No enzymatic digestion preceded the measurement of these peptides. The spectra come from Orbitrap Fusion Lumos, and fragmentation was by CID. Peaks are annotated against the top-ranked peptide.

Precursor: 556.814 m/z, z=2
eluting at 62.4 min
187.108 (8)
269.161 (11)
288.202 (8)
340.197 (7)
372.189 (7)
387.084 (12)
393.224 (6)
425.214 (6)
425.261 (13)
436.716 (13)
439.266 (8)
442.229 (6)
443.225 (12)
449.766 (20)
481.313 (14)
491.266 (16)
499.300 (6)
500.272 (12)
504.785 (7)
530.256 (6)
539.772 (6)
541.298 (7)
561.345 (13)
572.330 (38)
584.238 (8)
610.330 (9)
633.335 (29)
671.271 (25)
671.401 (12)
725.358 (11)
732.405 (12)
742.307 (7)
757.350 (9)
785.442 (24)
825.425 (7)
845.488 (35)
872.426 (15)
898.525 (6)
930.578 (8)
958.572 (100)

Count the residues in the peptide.
It has 9 residues.

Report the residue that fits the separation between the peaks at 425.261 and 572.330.
The difference is 147.069, which corresponds to phenylalanine (F), residue mass 147.068.

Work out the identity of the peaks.
187.108 is a2; 288.202 is y2; 393.224 is y6^2; 425.261 is y3; 442.229 is b4; 449.766 is y7^2; 491.266 is b8^2; 499.300 is y8^2; 541.298 is b5; 572.330 is y4; 671.401 is y5; 785.442 is y6; 825.425 is b7; 898.525 is y7

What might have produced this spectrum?
DVINVFHRL
Assignment confidence: 0.99
Probably mixed in: EIFDGNVAHI [z=2] - 269.161 is y2; 340.197 is y3; 439.266 is y4; 610.330 is y6; 725.358 is y7; 872.426 is y8